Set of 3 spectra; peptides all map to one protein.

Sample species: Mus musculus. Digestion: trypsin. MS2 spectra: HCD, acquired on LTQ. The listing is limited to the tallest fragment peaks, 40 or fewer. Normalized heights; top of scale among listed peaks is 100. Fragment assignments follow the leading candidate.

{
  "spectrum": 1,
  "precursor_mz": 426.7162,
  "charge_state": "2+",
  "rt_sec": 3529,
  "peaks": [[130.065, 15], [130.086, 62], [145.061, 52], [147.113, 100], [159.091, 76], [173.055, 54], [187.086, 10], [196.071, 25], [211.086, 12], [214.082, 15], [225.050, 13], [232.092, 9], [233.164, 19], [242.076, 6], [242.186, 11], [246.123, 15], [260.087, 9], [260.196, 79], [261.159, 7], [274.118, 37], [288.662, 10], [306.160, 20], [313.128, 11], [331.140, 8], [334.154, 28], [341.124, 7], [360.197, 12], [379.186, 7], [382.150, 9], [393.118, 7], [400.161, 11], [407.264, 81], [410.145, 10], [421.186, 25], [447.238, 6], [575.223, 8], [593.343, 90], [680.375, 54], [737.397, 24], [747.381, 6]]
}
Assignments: y1 147.113; y2 260.196; y3 407.264; y4 593.343; y5 680.375; y6 737.397; b2 173.055; b3 260.087; y1-NH3 130.086; y2-H2O 242.186; y4-NH3++ 288.662; y6-H2O++ 360.197; b3-H2O 242.076; b5-H2O 575.223; a2 145.061; a3 232.092; int. FL-CO 233.164; int. SW-CO 246.123; int. FL 261.159; int. SW 274.118; int. WF-CO 306.160; int. GSW-H2O 313.128; int. GSW 331.140; int. WF 334.154; int. SWF 421.186; int. WFL 447.238; imm. W 159.091
Peptide call: DGSWFLK, 0.99

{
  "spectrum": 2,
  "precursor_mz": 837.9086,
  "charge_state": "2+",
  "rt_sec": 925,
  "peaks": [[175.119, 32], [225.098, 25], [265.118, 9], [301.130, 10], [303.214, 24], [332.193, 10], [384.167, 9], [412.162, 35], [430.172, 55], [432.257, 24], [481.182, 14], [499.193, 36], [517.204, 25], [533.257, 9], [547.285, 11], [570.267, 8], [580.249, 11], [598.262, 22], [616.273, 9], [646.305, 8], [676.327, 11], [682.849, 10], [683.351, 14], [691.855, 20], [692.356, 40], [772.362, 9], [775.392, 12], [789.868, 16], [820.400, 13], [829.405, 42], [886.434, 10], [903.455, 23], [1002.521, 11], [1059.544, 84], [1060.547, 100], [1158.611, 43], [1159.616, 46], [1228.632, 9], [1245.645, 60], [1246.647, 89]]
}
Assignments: y1 175.119; y2 303.214; y3 432.257; y4 547.285; y5 676.327; y6 775.392; y7 903.455; y8 1002.521; y9 1059.544; y10 1158.611; y11 1245.645; y12++ 691.855; b3 430.172; b4 517.204; b5 616.273; b7 772.362; y7-NH3 886.434; y12-H2O++ 682.849; b3-H2O 412.162; b4-H2O 499.193; b5-H2O 598.262; a2 265.118; int. HS 225.098; int. YH 301.130; y12-H2O++ M+1 683.351; y9 M+1 1060.547; y10 M+1 1159.616; y11 M+1 1246.647
Peptide call: EYHSVGVQVEDEKR, 0.99

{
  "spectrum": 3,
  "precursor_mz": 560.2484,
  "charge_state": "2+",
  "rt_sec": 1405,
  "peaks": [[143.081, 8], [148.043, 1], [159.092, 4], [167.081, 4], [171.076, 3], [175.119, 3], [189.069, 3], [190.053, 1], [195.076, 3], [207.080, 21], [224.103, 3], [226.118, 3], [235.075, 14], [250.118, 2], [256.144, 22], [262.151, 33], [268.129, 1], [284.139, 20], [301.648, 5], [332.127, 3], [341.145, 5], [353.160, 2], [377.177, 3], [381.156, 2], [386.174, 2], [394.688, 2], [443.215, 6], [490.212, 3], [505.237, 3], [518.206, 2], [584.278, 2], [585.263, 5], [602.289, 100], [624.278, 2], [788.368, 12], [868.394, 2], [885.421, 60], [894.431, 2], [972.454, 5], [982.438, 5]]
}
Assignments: y1 175.119; y2 262.151; y3 377.177; y4 505.237; y5 602.289; y5++ 301.648; y6 788.368; y6++ 394.688; y7 885.421; y7++ 443.215; y8 972.454; b2 235.075; b3 332.127; b4 518.206; y5-H2O 584.278; y5-NH3 585.263; y6-NH3++ 386.174; y7-NH3 868.394; b2-CH4SO 171.076; b3-CH4SO 268.129; a2 207.080; a4 490.212; int. PQ 226.118; int. PW-CO 256.144; int. PW 284.139; int. PQD 341.145; int. PWPQD 624.278; imm. W 159.092
Peptide call: M[Oxidation]SPWPQDSR, 0.99

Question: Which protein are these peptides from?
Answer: Disks large-associated protein 2 (Dlgap2, Q8BJ42).

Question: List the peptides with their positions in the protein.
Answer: MSPWPQDSR (653-661), EYHSVGVQVEDEKR (754-767), DGSWFLK (871-877).

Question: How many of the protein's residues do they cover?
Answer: The coverage comes to 30 of 1059 residues, or 3%.